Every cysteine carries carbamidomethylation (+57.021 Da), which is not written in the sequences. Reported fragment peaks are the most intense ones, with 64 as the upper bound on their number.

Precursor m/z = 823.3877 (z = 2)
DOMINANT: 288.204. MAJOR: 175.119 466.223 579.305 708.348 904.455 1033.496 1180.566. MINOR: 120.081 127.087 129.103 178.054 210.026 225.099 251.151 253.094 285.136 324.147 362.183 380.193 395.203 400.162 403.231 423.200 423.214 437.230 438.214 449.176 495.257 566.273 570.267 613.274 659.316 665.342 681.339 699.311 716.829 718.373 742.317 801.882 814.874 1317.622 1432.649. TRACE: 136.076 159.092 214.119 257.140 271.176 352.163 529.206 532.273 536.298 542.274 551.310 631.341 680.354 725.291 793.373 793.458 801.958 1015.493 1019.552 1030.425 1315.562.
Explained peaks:
175.119  y1
288.204  y2
403.231  y3
532.273  y4
631.341  y5
718.373  y6
904.455  y7
1033.496  y8
1180.566  y9
1317.622  y10
659.316  y10²⁺
1432.649  y11
716.829  y11²⁺
214.119  b2
613.274  b5
742.317  b6
271.176  y2-NH3
1015.493  y8-H2O
814.874  p-NH3²⁺
225.099  int. DH-CO
253.094  int. DH
257.140  int. HF-CO
285.136  int. HF
352.163  int. VDH
400.162  int. DHF
529.206  int. DHFE
120.081  imm F
159.092  imm W
Best candidate: [+43.0058]-AVDHFEWSVEDIR
P(correct): 0.80
Precursor neutral mass: 1644.761 Da

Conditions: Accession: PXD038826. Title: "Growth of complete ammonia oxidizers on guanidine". Organism of origin: Candidatus Nitrospira inopinata. The enzyme used for digestion was trypsin. Mass spectrometer: Q Exactive HF. Fragmentation method: HCD.